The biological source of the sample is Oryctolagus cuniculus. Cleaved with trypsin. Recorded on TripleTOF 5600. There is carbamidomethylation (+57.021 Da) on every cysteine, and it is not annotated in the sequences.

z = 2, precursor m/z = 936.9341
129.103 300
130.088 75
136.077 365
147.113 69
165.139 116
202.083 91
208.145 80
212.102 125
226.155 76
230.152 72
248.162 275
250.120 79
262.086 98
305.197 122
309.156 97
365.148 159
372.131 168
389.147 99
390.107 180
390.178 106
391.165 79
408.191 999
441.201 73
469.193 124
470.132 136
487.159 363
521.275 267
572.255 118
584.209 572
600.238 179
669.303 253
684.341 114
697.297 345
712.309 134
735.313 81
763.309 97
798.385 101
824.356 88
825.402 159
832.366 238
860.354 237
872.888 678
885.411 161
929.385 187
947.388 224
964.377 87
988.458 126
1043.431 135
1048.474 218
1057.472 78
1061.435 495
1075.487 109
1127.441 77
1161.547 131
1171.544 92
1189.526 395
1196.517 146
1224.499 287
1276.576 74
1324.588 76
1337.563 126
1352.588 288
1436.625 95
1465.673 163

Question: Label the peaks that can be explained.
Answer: 147.11 -> y1; 248.16 -> y2; 408.19 -> y3; 521.28 -> y4; 684.34 -> y5; 798.39 -> y6; 885.41 -> y7; 1048.47 -> y8; 1161.55 -> y9; 1276.58 -> y10; 1436.63 -> y11; 824.36 -> y13++; 872.89 -> y14++; 226.16 -> b2; 712.31 -> b6; 825.40 -> b7; 988.46 -> b8; 1075.49 -> b9; 1189.53 -> b10; 1352.59 -> b11; 1465.67 -> b12; 129.10 -> y1-H2O; 130.09 -> y1-NH3; 230.15 -> y2-H2O; 390.18 -> y3-H2O; 391.17 -> y3-NH3; 208.15 -> b2-H2O; 305.20 -> b3-H2O; 1057.47 -> b9-H2O; 202.08 -> internal-SN; 212.10 -> internal-PN; 262.09 -> internal-CT; 309.16 -> internal-PPN; 365.15 -> internal-YSN; 372.13 -> internal-PNC; 389.15 -> internal-CDL; 390.11 -> internal-NCD; 487.16 -> internal-PNCD; 584.21 -> internal-PPNCD; 697.30 -> internal-PPNCDL; 763.31 -> internal-PNCDLY; 136.08 -> imm(Y)

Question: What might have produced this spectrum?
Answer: KPPNCDLYSNYICTK (confidence 99%)

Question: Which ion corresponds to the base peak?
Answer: mz=408.191; ion=y3; description=the last 3 residues (CTK), charge 1+

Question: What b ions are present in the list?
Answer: b2, b6, b7, b8, b9, b10, b11 and b12.

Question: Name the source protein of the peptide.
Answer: Kazal-like domain-containing protein (U3KNW9), residues 54 to 68.